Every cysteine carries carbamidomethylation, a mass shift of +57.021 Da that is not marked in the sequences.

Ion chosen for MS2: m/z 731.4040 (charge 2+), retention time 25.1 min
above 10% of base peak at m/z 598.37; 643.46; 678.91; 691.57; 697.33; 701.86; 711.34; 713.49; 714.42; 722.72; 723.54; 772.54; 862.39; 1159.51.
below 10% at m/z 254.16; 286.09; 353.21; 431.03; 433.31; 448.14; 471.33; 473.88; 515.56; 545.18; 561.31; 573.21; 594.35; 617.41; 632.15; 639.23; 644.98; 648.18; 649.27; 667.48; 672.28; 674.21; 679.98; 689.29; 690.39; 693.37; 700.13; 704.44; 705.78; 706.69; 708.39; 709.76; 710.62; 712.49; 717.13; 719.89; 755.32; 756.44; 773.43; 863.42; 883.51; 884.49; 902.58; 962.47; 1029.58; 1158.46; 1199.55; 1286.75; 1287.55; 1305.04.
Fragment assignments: y5 (643.46); y6 (772.54); y8 (1029.58); b3 (433.31); b4 (561.31); b5 (690.39); y7-H2O (883.51); y7-NH3 (884.49); parent-H2O^2+ (722.72); y6 M+1 (773.43)
First choice: FREKEEVLQQR [very high, 99%]
Modified residues: none; Formula: C63H104N20O20; Theoretical neutral mass: 1460.7736 Da; Intensity explained: 27%; Backbone bonds with an ion: 4 of 10; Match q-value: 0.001; Measured neutral mass: 1460.793 Da

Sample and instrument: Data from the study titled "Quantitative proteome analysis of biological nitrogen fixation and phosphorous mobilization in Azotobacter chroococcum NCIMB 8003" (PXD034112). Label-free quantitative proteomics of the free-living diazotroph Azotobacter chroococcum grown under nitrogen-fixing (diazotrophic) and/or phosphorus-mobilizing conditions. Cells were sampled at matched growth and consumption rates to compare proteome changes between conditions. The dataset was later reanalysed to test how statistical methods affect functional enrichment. Sample conditions: organism: Azotobacter chroococcum; strain: NCIMB 8003; material: cells. The peptides come from proteins digested with trypsin. Instrument and fragmentation method: Orbitrap Fusion, CID. The fragment scans are low resolution (about ±0.5 m/z).